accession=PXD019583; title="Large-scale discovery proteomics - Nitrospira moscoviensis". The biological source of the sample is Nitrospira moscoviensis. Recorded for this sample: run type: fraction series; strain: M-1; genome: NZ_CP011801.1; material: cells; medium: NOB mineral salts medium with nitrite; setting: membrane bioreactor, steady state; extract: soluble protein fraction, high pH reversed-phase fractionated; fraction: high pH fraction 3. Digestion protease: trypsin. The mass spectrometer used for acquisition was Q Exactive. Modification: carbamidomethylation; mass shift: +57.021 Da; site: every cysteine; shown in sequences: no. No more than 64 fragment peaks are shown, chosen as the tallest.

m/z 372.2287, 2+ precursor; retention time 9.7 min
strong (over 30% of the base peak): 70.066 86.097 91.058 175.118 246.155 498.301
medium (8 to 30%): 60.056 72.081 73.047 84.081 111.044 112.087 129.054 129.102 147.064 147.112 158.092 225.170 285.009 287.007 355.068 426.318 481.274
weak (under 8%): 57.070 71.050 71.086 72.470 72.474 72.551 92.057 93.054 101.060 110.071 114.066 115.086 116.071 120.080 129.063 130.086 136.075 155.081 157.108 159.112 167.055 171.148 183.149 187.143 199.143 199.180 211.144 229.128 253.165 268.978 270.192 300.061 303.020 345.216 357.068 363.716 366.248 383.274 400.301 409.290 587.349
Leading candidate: LKNAAAR
Probability: 60%
Measured neutral mass: 742.443 Da
Fragment annotation: y1 (175.118); y2 (246.155); b5 (498.301); y1-18 (157.108); y1-17 (158.092); y2-17 (229.128); b5-17 (481.274); precursor-17^2 (363.716); immonium K-17 (84.081); immonium L/I (86.097); immonium R-17 (112.087)